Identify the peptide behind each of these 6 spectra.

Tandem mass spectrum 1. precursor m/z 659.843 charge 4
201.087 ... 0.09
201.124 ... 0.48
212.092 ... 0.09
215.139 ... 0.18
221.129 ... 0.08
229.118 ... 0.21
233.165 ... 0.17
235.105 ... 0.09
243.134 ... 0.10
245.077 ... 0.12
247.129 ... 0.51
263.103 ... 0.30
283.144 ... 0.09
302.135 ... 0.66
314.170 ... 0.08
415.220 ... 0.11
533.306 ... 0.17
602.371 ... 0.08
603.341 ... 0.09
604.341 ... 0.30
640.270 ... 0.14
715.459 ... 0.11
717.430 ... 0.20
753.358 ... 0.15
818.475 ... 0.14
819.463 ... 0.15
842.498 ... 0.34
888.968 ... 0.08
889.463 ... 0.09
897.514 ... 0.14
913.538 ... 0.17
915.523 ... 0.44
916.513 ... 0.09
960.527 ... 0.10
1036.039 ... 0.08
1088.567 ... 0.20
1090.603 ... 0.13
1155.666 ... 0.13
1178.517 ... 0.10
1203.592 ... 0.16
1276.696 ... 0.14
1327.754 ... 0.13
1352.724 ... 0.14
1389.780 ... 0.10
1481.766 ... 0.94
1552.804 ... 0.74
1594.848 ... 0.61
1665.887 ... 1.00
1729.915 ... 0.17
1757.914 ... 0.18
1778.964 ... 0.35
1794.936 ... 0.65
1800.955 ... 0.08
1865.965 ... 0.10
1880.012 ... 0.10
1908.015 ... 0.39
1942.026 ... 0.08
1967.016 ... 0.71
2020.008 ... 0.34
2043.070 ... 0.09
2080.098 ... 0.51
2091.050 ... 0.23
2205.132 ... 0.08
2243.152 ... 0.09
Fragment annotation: y2 +DI 247.129, b3 +TAE 302.135, b4 +I 415.220, b12 1327.754, b17 1967.016, b18 +L 2080.098, b19 +Y 2243.152, y2-H2O 229.118, y18-NH3 2205.132
Top candidate: TAEIAPIQLRPHPHEFELYFDI [0.90]

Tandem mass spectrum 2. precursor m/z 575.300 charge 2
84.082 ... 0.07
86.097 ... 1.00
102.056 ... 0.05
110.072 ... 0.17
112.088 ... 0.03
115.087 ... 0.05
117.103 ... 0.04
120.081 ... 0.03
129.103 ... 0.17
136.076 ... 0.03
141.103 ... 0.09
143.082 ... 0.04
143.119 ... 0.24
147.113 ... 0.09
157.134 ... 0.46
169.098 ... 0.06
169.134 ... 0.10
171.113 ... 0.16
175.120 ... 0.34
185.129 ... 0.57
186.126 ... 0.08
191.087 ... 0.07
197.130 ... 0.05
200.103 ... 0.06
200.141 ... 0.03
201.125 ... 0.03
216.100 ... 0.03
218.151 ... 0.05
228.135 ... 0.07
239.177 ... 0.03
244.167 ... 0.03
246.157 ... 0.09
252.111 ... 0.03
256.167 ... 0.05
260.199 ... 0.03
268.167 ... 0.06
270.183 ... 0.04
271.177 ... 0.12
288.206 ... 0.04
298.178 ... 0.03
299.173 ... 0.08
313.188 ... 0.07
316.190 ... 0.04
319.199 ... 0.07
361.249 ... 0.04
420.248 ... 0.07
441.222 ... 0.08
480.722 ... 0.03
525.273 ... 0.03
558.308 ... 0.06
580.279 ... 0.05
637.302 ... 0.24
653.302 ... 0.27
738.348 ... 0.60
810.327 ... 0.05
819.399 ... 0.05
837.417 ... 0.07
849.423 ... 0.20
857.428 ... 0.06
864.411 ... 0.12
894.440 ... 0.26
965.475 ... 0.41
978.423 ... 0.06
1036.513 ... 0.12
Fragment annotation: y1 +K 147.113, y2 +A 218.151, y3 +T 319.199, y4 +T 420.248, y5 +C[Carbamidomethyl] 580.279, y6 +G 637.302, y7 +T 738.348, y8 +V 837.417, y9 +G 894.440, y10 +A 965.475, y11 +A 1036.513, b2 +IA 185.129, b3 +A 256.167, b4 +G 313.188, y1-H2O 129.103, y2-H2O 200.141, y2-NH3 201.125, y8-H2O 819.399, a2 157.134, internal AA-CO 115.087, internal AA 143.082, internal AAG 200.103, internal AGV 228.135, internal AAGV 299.173, K-NH3 immonium 84.082, L/I immonium 86.097
Top candidate: IAAGVTGC[Carbamidomethyl]TTAK [0.99]

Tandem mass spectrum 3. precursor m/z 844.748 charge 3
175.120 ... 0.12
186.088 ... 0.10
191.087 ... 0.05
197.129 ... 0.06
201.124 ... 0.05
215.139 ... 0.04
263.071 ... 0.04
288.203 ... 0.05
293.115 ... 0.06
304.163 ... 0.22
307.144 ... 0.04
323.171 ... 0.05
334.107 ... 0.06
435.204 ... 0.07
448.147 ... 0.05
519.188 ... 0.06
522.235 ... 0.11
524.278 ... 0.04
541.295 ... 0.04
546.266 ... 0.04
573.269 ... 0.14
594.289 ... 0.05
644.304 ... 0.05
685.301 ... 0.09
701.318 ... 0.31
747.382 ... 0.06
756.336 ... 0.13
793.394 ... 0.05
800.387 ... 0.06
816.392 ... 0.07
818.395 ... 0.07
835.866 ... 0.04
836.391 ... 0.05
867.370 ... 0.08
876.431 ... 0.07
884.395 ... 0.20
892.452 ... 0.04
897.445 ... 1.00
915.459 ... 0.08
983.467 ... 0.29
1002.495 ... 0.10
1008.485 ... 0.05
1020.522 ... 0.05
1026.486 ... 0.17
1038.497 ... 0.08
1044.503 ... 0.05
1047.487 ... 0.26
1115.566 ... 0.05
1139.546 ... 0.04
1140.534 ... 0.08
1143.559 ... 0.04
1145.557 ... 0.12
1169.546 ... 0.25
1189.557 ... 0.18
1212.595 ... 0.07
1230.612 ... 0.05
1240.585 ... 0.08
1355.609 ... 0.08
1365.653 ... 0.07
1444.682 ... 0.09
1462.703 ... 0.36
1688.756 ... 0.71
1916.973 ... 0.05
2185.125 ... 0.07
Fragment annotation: y1 +R 175.120, y2 +E 304.163, y5 +GPD 573.269, y6 +A 644.304, y7 +G 701.318, y8 +V 800.387, y9 +P 897.445, y10 +E 1026.486, y11 +Y 1189.557, b9 915.459, b10 +E 1044.503, b11 +V 1143.559, b12 +S 1230.612, b15++ +LYE 818.395, y10-H2O 1008.485, b12-H2O 1212.595, a2 201.124, internal GAG 186.088
Top candidate: LDPAAGKDFEVSLYEPVGAGPDER [0.99]

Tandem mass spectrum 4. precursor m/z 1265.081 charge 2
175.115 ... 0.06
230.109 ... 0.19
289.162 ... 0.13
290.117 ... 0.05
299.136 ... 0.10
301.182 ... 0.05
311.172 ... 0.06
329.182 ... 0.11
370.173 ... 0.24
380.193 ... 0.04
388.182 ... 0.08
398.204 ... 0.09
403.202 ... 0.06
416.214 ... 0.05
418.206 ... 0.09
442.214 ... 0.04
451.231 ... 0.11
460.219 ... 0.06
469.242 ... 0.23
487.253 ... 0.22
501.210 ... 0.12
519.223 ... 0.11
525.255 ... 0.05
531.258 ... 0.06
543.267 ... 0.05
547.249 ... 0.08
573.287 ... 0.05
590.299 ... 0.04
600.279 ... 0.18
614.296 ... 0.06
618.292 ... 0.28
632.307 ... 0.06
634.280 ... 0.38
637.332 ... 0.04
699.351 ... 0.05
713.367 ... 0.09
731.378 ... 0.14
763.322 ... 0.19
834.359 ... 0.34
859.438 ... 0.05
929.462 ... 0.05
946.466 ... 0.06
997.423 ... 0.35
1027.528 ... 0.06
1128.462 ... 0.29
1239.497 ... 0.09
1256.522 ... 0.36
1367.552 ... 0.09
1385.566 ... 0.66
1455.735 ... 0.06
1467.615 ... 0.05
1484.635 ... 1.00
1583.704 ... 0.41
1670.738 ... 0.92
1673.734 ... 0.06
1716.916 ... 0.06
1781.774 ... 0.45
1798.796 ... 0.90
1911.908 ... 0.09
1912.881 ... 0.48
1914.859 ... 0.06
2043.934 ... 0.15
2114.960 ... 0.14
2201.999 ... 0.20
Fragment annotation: y2 +NR 289.162, y3 +E 418.206, y4 +E 547.249, y5 +S 634.280, y6 +E 763.322, y7 +A 834.359, y8 +Y 997.423, y9 +M 1128.462, y10 +Q 1256.522, y11 +E 1385.566, y12 +V 1484.635, y13 +V 1583.704, y14 +S 1670.738, y15 +Q 1798.796, b4 329.182, b5 +S 416.214, b6 +A 487.253, b7 +M 618.292, b8 +I 731.378, b9 +Q 859.438, b10 +S 946.466, y10-NH3 1239.497, y11-H2O 1367.552, y12-NH3 1467.615, y15-NH3 1781.774, b4-H2O 311.172, b5-H2O 398.204, b6-H2O 469.242, b7-H2O 600.279, b8-H2O 713.367, b11-H2O 1027.528, a7 590.299, internal SAM 290.117, internal SAMI 403.202
Top candidate: SAAVSAMIQSVVEQMYAESEENR [0.99]

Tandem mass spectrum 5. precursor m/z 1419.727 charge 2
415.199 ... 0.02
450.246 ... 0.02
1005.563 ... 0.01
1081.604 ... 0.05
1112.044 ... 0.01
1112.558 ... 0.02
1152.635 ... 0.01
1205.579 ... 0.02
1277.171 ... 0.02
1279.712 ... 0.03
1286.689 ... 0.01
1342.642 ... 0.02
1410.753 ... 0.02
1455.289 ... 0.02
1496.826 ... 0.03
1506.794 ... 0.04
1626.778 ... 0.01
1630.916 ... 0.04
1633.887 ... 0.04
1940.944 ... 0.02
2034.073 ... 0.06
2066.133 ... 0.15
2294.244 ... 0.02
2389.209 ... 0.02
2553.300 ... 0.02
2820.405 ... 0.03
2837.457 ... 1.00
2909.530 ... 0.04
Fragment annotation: y4 450.246, y12 1286.689, y14 +PL 1496.826, y15 +H 1633.887, y19 2066.133, y21 +LD 2294.244, y24++ +SGD 1277.171, b12 1205.579, b13 +H 1342.642, b23 2389.209
Top candidate: AVDSGDLDPVHVHPLPAQQAILDAFGR [0.90]

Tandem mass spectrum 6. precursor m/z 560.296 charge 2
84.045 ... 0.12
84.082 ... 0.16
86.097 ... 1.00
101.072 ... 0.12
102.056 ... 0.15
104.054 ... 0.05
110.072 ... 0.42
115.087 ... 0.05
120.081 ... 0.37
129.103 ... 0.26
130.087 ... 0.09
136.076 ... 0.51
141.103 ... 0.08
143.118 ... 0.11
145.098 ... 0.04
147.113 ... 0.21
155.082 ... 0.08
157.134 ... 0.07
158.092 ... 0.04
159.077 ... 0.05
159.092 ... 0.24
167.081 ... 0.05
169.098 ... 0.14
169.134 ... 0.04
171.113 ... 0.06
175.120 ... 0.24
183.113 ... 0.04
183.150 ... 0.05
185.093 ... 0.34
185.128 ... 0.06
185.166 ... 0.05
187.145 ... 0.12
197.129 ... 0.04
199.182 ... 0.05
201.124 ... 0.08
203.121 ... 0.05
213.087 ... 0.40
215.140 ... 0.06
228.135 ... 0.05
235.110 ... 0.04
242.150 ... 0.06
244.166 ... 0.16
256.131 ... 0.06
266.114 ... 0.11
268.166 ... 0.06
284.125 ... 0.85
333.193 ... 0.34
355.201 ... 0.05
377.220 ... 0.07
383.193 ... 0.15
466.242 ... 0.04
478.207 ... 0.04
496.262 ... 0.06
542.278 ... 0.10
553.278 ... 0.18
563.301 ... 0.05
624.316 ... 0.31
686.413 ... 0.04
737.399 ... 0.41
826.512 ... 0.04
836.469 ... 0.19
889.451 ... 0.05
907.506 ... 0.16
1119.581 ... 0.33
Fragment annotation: y1 +K 147.113, y2 +W 333.193, y3 +Y 496.262, y4 +G 553.278, y5 +A 624.316, y6 +I 737.399, y7 +V 836.469, y8 +A 907.506, b2 +DP 213.087, b3 +A 284.125, b4 +V 383.193, y1-H2O 129.103, y1-NH3 130.087, b3-H2O 266.114, a2 185.093, a3 256.131, a4 355.201, p 1119.581, internal PA-CO 141.103, internal AV-CO 143.118, internal IA-CO 157.134, internal PA 169.098, internal AV 171.113, internal IA 185.128, internal IAG 242.150, internal PAV 268.166, internal AGYW 478.207, K-NH3 immonium 84.082, L/I immonium 86.097, Y immonium 136.076, W immonium 159.092
Top candidate: DPAVIAGYWK [0.99]

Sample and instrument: Material from Streptomyces rimosus subsp. rimosus was analysed. Cleavage enzyme: trypsin. For these measurements the instrument was Q Exactive HF. Where isotope peaks gave a fragment's charge, it was converted to its singly charged m/z.